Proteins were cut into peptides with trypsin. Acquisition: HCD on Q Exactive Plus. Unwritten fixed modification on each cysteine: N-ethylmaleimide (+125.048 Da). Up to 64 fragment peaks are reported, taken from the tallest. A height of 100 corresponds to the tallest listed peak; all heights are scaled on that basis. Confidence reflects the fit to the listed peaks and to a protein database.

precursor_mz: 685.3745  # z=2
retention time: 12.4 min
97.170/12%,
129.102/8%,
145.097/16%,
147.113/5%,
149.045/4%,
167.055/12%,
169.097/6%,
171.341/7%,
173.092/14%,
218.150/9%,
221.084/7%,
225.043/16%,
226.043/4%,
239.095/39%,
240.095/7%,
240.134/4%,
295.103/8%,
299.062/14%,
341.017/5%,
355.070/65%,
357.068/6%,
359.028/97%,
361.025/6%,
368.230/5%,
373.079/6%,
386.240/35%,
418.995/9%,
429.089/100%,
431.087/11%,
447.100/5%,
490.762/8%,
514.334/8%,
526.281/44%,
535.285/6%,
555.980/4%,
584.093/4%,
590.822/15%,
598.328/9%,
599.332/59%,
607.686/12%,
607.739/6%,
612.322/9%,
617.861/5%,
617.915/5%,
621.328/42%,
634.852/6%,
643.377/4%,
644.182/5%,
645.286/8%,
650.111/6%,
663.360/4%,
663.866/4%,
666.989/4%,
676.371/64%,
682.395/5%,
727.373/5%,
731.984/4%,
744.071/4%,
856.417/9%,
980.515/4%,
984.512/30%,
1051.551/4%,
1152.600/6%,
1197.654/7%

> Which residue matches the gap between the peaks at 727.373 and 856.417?
Gap 129.044: glutamate (E), residue mass 129.043.

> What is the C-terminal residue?
Lysine (K).

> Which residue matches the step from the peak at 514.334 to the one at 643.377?
Peak-to-peak difference 129.043; matches glutamate (E), residue mass 129.043.

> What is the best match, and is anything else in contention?
* TAPATREEKPAAK - almost certain

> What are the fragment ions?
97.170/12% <unassigned>,
129.102/8% <y1-H2O>,
145.097/16% <a2>,
147.113/5% <y1>,
149.045/4% <unassigned>,
167.055/12% <unassigned>,
169.097/6% <unassigned>,
171.341/7% <unassigned>,
173.092/14% <b2>,
218.150/9% <y2>,
221.084/7% <unassigned>,
225.043/16% <unassigned>,
226.043/4% <unassigned>,
239.095/39% <unassigned>,
240.095/7% <unassigned>,
240.134/4% <int. APA>,
295.103/8% <unassigned>,
299.062/14% <unassigned>,
341.017/5% <unassigned>,
355.070/65% <unassigned>,
357.068/6% <unassigned>,
359.028/97% <unassigned>,
361.025/6% <unassigned>,
368.230/5% <y4-H2O>,
373.079/6% <unassigned>,
386.240/35% <y4>,
418.995/9% <unassigned>,
429.089/100% <unassigned>,
431.087/11% <unassigned>,
447.100/5% <unassigned>,
490.762/8% <unassigned>,
514.334/8% <y5>,
526.281/44% <unassigned>,
535.285/6% <unassigned>,
555.980/4% <unassigned>,
584.093/4% <unassigned>,
590.822/15% <y11-NH3²⁺>,
598.328/9% <b6>,
599.332/59% <y11²⁺>,
607.686/12% <unassigned>,
607.739/6% <unassigned>,
612.322/9% <b12²⁺>,
617.861/5% <unassigned>,
617.915/5% <unassigned>,
621.328/42% <unassigned>,
634.852/6% <y12²⁺>,
643.377/4% <y6>,
644.182/5% <unassigned>,
645.286/8% <unassigned>,
650.111/6% <unassigned>,
663.360/4% <unassigned>,
663.866/4% <unassigned>,
666.989/4% <unassigned>,
676.371/64% <prec-H2O²⁺>,
682.395/5% <unassigned>,
727.373/5% <b7>,
731.984/4% <unassigned>,
744.071/4% <unassigned>,
856.417/9% <b8>,
980.515/4% <unassigned>,
984.512/30% <b9>,
1051.551/4% <unassigned>,
1152.600/6% <b11>,
1197.654/7% <y11>

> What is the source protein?
Eukaryotic translation initiation factor 3 subunit A (eIF3a, Q9VN25), residues 1105 to 1117.

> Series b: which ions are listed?
b2, b6, b7, b8, b9, b11 and b12.

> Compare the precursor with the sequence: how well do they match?
The calculated value is m/z 685.3753, and the resulting error is -1.2 ppm.